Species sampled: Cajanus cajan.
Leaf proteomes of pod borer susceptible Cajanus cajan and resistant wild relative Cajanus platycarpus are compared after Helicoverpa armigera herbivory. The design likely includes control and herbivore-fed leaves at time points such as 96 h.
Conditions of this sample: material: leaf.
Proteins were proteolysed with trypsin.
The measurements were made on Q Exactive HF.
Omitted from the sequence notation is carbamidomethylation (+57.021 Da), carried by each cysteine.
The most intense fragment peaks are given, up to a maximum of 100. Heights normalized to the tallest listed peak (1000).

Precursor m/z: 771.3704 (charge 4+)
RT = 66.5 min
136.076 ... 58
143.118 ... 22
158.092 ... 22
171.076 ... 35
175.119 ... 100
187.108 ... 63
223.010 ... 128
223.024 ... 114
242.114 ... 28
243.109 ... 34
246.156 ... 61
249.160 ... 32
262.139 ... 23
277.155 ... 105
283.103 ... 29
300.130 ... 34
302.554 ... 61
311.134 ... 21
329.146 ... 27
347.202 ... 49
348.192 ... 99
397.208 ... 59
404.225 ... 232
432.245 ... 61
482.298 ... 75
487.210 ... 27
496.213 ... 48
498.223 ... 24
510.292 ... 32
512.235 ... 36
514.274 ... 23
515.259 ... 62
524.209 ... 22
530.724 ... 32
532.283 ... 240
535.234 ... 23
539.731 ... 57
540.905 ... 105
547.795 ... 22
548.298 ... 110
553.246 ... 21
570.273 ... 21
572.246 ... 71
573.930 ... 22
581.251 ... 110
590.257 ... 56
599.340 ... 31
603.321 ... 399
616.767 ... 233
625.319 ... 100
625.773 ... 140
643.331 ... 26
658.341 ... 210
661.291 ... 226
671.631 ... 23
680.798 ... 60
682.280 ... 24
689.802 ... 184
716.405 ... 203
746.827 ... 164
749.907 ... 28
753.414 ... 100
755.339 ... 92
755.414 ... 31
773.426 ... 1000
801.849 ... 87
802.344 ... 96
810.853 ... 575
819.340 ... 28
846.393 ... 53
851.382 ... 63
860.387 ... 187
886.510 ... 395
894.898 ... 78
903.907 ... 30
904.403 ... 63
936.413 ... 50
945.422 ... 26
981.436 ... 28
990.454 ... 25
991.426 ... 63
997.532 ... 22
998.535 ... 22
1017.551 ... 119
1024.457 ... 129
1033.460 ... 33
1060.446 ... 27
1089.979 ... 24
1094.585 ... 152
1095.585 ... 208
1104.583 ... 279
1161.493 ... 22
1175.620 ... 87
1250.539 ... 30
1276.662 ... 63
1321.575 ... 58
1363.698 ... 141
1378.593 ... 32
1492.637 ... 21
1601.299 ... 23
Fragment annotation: y1-NH3 158.092, y1 175.119, a2 187.108, int NQ 243.109, y2 246.156, int GNQ 300.130, y3 347.202, y4 404.225, b10-H2O++ 487.210, b10++ 496.213, b16+++ 498.223, y5-H2O 514.274, y5-NH3 515.259, b5 524.209, b11-H2O++ 530.724, y5 532.283, b11++ 539.731, b17+++ 540.905, b18+++ 573.930, b12-H2O++ 581.251, b12++ 590.257, y6 603.321, b13-H2O++ 616.767, b13++ 625.773, b14++ 661.291, b15-H2O++ 680.798, b7 682.280, b15++ 689.802, y7 716.405, b16++ 746.827, y8-H2O 755.414, y8 773.426, b17-H2O++ 801.849, b17-NH3++ 802.344, b17++ 810.853, b8 819.340, b18-H2O++ 851.382, b18++ 860.387, y9 886.510, b19-H2O++ 894.898, b19++ 903.907, b19++ isotope 904.403, b20-H2O++ 945.422, b21-NH3++ 981.436, b10 991.426, y10 1017.551, b22-H2O++ 1024.457, b22++ 1033.460, b11-H2O 1060.446, b23-H2O++ 1089.979, y11 1104.583, b12-H2O 1161.493, y12 1175.620, b13 1250.539, y13 1276.662, b14 1321.575, y14 1363.698, b15 1378.593, b16 1492.637
Candidate sequences:
- DVDGHGTHTASTAAGNQVSTASMLGLAQGTAR, 0.99
Mods: none
Formula: C124H204N42O48S
Precursor error: -0.3 ppm
Intensity explained: 74%
Cleavages seen: 25 of 31